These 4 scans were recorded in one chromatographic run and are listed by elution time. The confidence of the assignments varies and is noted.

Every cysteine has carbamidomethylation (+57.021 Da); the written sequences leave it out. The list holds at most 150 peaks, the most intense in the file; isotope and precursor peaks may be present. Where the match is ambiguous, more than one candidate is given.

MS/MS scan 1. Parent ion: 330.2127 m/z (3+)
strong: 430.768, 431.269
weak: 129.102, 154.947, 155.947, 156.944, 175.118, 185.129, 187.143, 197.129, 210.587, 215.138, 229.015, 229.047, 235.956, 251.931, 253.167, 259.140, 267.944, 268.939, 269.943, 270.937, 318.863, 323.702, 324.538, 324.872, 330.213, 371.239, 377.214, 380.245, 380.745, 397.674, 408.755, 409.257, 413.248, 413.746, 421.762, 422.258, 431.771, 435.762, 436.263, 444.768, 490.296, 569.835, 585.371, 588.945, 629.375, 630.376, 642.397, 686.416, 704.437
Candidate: KTLRITTR, secure
Error: -2.7 ppm | Explained intensity: 74% | Bond coverage: 6 of 7
Peak labels: 175.118 -> y1+ +R; 377.214 -> y3+ +TT; 490.296 -> y4+ +I; 323.702 -> y5++ +R; 380.245 -> y6++ +L; 430.768 -> y7++ +T; 259.140 -> y2-NH3+; 629.375 -> y5-NH3+; 371.239 -> y6-H2O++; 421.762 -> y7-H2O++; 422.258 -> y7-NH3++; 324.538 -> p-NH3+++; 330.213 -> p+++; 187.143 -> int(TL-CO); 197.129 -> int(TL-H2O); 215.138 -> int(TL); 324.872 -> p-NH3+++ 13C; 380.745 -> y6++ 13C; 431.269 -> y7++ 13C; 431.771 -> y7++ 13C2; 630.376 -> y5-NH3+ 13C

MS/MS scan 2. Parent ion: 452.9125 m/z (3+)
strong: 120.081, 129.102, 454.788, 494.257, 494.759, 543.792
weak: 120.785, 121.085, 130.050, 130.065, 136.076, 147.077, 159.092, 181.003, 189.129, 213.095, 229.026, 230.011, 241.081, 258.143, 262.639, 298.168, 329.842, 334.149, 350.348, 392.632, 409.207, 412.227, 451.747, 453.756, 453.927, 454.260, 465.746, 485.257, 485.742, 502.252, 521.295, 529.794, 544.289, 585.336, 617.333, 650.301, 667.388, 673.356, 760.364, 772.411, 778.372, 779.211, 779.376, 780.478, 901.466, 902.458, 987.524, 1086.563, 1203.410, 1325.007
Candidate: no peptide assigned

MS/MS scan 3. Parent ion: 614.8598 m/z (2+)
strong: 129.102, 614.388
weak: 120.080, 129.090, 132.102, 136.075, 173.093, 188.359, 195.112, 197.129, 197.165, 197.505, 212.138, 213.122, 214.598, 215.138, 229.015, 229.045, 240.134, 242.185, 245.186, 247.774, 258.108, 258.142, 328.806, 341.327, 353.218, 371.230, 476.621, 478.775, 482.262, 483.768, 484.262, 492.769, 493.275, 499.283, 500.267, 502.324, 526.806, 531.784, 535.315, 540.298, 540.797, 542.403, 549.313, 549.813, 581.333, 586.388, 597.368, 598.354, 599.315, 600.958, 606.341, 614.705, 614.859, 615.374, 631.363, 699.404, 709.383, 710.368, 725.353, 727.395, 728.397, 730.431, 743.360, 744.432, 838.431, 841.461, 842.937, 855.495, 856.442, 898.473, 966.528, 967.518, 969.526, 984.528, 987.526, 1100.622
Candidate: KLEQVEKELL, probable
Error: -2.0 ppm | Explained intensity: 36% | Bond coverage: 9 of 9
Peak labels: 132.102 -> y1+ +L; 245.186 -> y2+ +L; 502.324 -> y4+ +KE; 631.363 -> y5+ +E; 730.431 -> y6+ +V; 987.526 -> y8+ +EQ; 1100.622 -> y9+ +L; 242.185 -> b2+ +KL; 371.230 -> b3+ +E; 499.283 -> b4+ +Q; 598.354 -> b5+ +V; 727.395 -> b6+ +E; 855.495 -> b7+ +K; 984.528 -> b8+ +E; 492.769 -> b8++; 549.313 -> b9++ +L; 841.461 -> y7-NH3+; 969.526 -> y8-H2O+; 353.218 -> b3-H2O+; 482.262 -> b4-NH3+; 581.333 -> b5-NH3+; 709.383 -> b6-H2O+; 710.368 -> b6-NH3+; 966.528 -> b8-H2O+; 967.518 -> b8-NH3+; 483.768 -> b8-H2O++; 484.262 -> b8-NH3++; 540.298 -> b9-H2O++; 540.797 -> b9-NH3++; 699.404 -> a6+; 606.341 -> p-NH3++; 614.859 -> p++; 240.134 -> int(EK-H2O); 258.108 -> int(EQ); 258.142 -> int(EK); 500.267 -> int(EKEL); 493.275 -> b8++ 13C; 549.813 -> b9++ 13C; 728.397 -> b6+ 13C

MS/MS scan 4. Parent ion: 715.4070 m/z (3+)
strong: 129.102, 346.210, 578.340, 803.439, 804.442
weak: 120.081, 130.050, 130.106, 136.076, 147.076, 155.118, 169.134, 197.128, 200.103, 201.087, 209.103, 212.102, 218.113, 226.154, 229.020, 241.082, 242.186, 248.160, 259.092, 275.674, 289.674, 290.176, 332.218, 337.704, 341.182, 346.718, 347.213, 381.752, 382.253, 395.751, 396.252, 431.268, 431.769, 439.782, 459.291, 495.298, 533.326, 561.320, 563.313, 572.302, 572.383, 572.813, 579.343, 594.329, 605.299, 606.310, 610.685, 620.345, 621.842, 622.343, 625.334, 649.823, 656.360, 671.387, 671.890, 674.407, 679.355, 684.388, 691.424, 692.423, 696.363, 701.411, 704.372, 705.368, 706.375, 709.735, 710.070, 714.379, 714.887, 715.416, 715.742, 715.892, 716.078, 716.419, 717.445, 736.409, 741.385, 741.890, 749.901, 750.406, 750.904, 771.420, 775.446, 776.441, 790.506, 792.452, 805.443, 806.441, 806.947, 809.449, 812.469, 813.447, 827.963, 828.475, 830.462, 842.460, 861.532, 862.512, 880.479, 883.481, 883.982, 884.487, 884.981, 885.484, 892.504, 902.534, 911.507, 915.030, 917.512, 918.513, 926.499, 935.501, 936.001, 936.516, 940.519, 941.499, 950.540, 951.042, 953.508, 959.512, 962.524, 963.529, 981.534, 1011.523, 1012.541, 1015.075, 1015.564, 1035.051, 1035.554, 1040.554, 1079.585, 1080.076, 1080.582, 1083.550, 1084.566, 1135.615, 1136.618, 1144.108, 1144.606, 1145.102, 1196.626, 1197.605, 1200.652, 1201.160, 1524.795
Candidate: unassigned
Part of the spectrum fits: KLQAHLVAQTNLLRNQAEEELIKAQ, 4+, precursor 715.40. Ions: 147.076 -> y1+; 218.113 -> y2+; 242.186 -> b2+; 346.210 -> y3+; 459.291 -> y4+; 578.340 -> b5+; 691.424 -> b6+; 830.462 -> y7+; 861.532 -> b8+

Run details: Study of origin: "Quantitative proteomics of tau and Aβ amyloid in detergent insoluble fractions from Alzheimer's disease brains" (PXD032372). Material from Homo sapiens was analysed. Sample details: material: frontal cortex; clinical group: Alzheimer's disease. Protease used: Lys-N. The spectra come from Orbitrap Eclipse, and fragmentation was by HCD.